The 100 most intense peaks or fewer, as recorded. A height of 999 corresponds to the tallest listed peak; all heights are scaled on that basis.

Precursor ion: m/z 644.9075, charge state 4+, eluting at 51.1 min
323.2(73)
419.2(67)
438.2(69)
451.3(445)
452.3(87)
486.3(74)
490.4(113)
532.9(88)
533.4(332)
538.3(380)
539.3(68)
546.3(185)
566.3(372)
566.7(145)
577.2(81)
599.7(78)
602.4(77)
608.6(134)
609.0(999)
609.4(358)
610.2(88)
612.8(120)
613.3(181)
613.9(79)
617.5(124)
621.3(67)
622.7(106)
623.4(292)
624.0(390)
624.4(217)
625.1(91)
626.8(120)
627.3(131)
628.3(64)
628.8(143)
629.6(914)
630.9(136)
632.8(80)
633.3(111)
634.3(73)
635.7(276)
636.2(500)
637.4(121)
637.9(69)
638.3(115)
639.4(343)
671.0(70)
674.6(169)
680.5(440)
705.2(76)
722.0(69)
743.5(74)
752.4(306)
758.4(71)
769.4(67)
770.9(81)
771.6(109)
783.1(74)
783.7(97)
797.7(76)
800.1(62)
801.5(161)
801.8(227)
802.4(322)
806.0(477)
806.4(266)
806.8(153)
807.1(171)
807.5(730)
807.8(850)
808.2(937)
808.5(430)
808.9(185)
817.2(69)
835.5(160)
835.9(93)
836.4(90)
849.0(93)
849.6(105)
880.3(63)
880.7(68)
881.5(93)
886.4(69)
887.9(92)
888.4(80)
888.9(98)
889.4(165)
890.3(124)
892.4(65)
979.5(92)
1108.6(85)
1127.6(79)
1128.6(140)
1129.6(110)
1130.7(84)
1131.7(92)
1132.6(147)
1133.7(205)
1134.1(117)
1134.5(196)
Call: (tmtpro)-K(tmtpro)GIK(tmtpro)EEVQLTSK(tmtpro)
Confidence in the match: 99%
Chemical formula: C91[13C]28H206N20[15N]8O32
Matched intensity: 22%
Bond coverage: 8 of 11
Protein's organism: Homo sapiens
Explained peaks:
- 451.3: y1 +K(tmtpro)
- 538.3: y2 +S
- 639.4: y3 +T
- 752.4: y4 +L
- 880.7: y5 +Q
- 979.5: y6 +V
- 490.4: y6^2
- 1108.6: y7 +E
- 835.5: y9^2 +K(tmtpro)E
- 533.4: b6^3
- 849.0: b7^2 +V
- 609.0: b8^3 +Q
- 680.5: b10^3 +LT
- 621.3: y3-H2O
- 452.3: y1 M+1
- 539.3: y2 M+1

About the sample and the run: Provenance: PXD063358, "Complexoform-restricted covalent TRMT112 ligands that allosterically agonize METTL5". This one is from Homo sapiens. Sample details: strain: Ramos; material: cells; extract: streptavidin enrichment of probe-labelled proteins (protein-directed ABPP); method: TMT multiplex, MS3, Orbitrap; multiplexed conditions: DMSO or competitors FWG-1A, FWG-1B, FWG-2A, FWG-2B (50 µM, 3 h) followed by alkyne probes FWG-3A, FWG-3B, FWG-4A, FWG-4B (10 µM, 1 h); fraction: 09. Proteins were proteolysed with trypsin. Fragmentation by CID. Expect fragment mass errors of up to 0.5 m/z.